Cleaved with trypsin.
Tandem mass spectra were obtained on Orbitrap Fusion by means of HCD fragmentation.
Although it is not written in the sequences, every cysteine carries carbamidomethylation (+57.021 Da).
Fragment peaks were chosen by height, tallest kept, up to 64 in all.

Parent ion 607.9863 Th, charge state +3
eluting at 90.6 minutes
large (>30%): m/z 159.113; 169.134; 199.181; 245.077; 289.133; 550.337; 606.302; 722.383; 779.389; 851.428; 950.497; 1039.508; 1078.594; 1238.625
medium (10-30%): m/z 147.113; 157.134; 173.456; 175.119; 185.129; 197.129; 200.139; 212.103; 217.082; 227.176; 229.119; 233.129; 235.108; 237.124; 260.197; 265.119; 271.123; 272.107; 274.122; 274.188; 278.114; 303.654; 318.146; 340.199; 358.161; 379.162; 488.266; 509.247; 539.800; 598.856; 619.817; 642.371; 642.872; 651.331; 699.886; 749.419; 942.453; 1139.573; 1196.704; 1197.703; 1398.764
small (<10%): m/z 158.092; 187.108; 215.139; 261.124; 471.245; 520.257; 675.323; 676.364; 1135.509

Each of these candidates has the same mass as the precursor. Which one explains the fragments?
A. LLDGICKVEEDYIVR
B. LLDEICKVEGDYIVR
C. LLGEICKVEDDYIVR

Option B. How many b and y ions does each candidate match? 4 for A, 13 for B and 4 for C.

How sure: almost certain, 99%
Peak assignments:
* 158.092 = y1-17
* 175.119 = y1
* 199.181 = a2
* 227.176 = b2
* 274.188 = y2
* 358.161 = internal LDE
* 471.245 = b4
* 539.800 = y9(2+)
* 550.337 = y4
* 619.817 = y10(2+)
* 676.364 = y11(2+)
* 722.383 = y6
* 851.428 = y7
* 950.497 = y8
* 1078.594 = y9
* 1139.573 = b10-18
* 1238.625 = y10